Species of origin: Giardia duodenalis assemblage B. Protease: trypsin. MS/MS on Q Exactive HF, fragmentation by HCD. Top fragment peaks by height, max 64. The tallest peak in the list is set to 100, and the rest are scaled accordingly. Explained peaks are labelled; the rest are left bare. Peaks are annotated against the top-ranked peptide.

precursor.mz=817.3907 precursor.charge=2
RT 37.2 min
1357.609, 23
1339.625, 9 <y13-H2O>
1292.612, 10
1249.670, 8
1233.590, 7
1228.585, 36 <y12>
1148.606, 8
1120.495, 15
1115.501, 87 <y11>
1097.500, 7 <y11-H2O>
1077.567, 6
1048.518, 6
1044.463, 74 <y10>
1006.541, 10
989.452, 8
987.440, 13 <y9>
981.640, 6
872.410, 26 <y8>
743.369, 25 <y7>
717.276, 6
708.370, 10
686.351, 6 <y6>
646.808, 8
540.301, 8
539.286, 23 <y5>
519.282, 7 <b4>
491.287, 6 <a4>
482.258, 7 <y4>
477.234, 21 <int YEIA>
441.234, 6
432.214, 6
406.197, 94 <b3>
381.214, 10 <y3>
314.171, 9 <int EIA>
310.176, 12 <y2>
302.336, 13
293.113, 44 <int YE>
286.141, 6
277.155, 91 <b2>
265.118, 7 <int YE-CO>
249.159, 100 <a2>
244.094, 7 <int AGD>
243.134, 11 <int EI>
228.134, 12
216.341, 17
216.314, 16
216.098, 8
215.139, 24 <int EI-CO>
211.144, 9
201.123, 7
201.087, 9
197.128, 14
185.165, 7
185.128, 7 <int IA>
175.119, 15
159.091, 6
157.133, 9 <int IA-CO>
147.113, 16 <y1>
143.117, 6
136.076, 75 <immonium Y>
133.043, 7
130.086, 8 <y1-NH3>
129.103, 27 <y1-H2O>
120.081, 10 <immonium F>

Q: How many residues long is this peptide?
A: It has 15 residues.

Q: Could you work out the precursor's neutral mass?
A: The calculation (m/z − 1.00728) × 2 returns 1632.767 Da.

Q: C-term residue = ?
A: Lysine, K.

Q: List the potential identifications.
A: IYEIAGDEGFGTAYK, very high, 99%

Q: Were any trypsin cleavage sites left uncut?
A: Missed sites: 0.

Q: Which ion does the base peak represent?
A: m/z 249.159 is a2: the first 2 residues (IY), charge 1+, minus CO.